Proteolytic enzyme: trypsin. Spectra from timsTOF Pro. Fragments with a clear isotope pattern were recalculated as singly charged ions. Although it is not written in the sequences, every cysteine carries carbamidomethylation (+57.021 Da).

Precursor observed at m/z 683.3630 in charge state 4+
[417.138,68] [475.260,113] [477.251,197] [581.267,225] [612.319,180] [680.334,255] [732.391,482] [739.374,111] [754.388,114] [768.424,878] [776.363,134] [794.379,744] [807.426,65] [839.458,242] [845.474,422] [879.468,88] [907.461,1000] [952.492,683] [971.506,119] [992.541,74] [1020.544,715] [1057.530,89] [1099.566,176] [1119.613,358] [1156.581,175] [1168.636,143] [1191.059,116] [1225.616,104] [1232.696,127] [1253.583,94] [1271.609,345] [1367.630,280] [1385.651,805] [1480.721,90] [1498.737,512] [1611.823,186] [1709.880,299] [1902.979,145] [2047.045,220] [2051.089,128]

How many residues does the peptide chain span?
Residue count: 27.

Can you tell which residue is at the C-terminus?
Arginine (R).

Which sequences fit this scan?
EHGGSIVNIIVLLNN(deam)GFPTAAHTGAAR, probability 0.95

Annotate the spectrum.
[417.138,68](?) [475.260,113](y5) [477.251,197](?) [581.267,225](b6) [612.319,180](y6) [680.334,255](b7) [732.391,482](?) [739.374,111](?) [754.388,114](y8) [768.424,878](?) [776.363,134](b8-H2O) [794.379,744](b8) [807.426,65](b16-H2O^2) [839.458,242](?) [845.474,422](?) [879.468,88](a9) [907.461,1000](b9) [952.492,683](y10) [971.506,119](?) [992.541,74](?) [1020.544,715](b10) [1057.530,89](?) [1099.566,176](y11) [1119.613,358](b11) [1156.581,175](y12) [1168.636,143](?) [1191.059,116](?) [1225.616,104](?) [1232.696,127](b12) [1253.583,94](?) [1271.609,345](y13) [1367.630,280](y14-H2O) [1385.651,805](y14) [1480.721,90](y15-H2O) [1498.737,512](y15) [1611.823,186](y16) [1709.880,299](?) [1902.979,145](?) [2047.045,220](?) [2051.089,128](y20)

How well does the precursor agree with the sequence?
Calc. m/z 683.3635, error -0.7 ppm.

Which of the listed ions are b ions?
b6, b7, b8, b9, b10, b11 and b12.

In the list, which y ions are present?
y5, y6, y8, y10, y11, y12, y13, y14, y15, y16 and y20.

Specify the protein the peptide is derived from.
Peroxisomal trans-2-enoyl-CoA reductase (Pecr, Q99MZ7), residues 149 to 175.